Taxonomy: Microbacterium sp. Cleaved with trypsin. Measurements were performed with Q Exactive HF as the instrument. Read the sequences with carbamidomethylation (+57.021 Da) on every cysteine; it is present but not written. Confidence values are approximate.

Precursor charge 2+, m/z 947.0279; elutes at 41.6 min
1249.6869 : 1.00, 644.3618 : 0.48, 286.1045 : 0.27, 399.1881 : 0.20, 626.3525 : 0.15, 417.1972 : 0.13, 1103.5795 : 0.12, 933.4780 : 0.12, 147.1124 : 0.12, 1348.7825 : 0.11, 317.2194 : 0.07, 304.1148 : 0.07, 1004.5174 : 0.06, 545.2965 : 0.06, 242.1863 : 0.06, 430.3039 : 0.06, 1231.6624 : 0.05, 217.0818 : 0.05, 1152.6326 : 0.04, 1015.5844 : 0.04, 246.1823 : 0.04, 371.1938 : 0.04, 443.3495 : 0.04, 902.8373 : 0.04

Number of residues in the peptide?
Length: 18 residues.

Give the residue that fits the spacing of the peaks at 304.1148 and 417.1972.
The distance between the peaks is 113.0824, which fits the residue mass of leucine or isoleucine (L/I), 113.0841.

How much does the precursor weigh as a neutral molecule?
1892.041 Da, the result of (m/z minus 1.00728) times 2.

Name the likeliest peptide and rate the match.
DTSLKVPHGEQGTIIAVK (0.99)

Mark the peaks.
147.1124,y1
246.1823,y2
317.2194,y3
430.3039,y4
1015.5844,y10
1152.6326,y11
1249.6869,y12
1348.7825,y13
217.0818,b2
304.1148,b3
417.1972,b4
545.2965,b5
644.3618,b6
1231.6624,y12-H2O
286.1045,b3-H2O
399.1881,b4-H2O
626.3525,b6-H2O
242.1863,internal-LK

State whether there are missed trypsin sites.
1 skipped, after K5.

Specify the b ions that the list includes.
b2, b3, b4, b5 and b6.